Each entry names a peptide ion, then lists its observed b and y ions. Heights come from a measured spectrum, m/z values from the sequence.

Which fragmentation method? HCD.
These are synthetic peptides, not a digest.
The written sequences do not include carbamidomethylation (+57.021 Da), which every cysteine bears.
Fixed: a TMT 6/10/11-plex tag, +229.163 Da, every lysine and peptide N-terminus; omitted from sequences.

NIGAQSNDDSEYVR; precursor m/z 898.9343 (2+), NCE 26
<peaks>
[175.119, 33] <y1>
[344.213, 33] <b1>
[457.297, 33] <b2>
[653.325, 100] <y5>
[768.352, 67] <y6>
[1029.516, 33] <b8>
[1144.543, 100] <b9>
[1340.571, 67] <y12>
</peaks>

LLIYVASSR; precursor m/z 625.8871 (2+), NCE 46
<peaks>
[175.119, 62] <y1>
[262.151, 14] <y2>
[343.254, 99] <b1>
[349.183, 11] <y3>
[420.220, 12] <y4>
[456.338, 98] <b2>
[519.289, 14] <y5>
[569.422, 100] <b3>
[682.352, 19] <y6>
[732.486, 56] <b4>
[795.436, 15] <y7>
[831.554, 11] <b5>
[902.591, 3] <b6>
[908.520, 19] <y8>
</peaks>

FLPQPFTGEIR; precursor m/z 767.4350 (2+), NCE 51
<peaks>
[175.119, 54] <y1>
[288.203, 34] <y2>
[377.239, 100] <b1>
[417.246, 1] <y3>
[474.267, 6] <y4>
[490.323, 62] <b2>
[575.315, 4] <y5>
[587.375, 3] <b3>
[715.434, 12] <b4>
[722.383, 2] <y6>
[819.436, 7] <y7>
[1044.547, 3] <y9>
</peaks>

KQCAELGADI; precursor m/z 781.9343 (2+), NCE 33
<peaks>
[132.102, 1] <y1>
[247.129, 5] <y2>
[488.271, 2] <y5>
[538.302, 59] <b5++>
[587.428, 4] <b1>
[594.844, 37] <b6++>
[623.355, 50] <b7++>
[658.873, 34] <b8++>
[715.487, 2] <b2>
[716.387, 100] <b9++>
[875.517, 1] <b3>
[946.554, 3] <b4>
[1075.597, 7] <b5>
[1188.681, 3] <b6>
[1245.703, 2] <b7>
</peaks>